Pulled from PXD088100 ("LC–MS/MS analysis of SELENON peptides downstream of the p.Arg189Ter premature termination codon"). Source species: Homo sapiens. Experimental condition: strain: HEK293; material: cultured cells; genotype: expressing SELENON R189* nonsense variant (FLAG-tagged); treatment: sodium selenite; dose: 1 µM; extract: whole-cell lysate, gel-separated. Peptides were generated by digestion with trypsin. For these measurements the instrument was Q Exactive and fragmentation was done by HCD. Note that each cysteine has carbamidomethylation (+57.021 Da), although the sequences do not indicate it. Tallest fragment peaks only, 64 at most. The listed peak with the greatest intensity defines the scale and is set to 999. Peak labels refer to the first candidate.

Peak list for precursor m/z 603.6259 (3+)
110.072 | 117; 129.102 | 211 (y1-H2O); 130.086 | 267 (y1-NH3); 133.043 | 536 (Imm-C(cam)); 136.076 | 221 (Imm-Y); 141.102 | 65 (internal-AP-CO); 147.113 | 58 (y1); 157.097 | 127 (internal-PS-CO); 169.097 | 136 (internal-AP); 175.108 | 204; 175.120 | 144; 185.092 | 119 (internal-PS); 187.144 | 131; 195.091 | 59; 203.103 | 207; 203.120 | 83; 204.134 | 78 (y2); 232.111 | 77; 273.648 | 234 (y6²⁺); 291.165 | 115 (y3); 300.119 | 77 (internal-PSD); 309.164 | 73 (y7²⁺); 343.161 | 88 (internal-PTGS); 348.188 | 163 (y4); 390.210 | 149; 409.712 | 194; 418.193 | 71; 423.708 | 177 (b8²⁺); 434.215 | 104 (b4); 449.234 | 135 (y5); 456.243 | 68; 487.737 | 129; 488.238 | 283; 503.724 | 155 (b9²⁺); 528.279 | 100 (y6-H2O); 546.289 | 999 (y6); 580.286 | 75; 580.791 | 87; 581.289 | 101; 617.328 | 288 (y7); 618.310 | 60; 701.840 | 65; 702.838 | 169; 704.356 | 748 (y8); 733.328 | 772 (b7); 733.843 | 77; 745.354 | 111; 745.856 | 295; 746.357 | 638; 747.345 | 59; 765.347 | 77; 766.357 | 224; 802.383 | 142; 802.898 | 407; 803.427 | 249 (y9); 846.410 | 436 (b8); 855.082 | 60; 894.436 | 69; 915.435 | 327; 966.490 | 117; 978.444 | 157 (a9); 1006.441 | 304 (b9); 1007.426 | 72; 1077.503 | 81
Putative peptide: GGYRPSDLCVSAPTGSGK (secure, 99%)
Modified residues: only the fixed ones | Precursor error: +2.0 ppm | Intensity explained: 58% | Cleavages seen: 12 of 17 | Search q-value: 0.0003 | Protein: ATP-dependent RNA helicase DDX51 (DDX51, Q8N8A6) | Residues: 245-262 | Observed mass: 1807.856 Da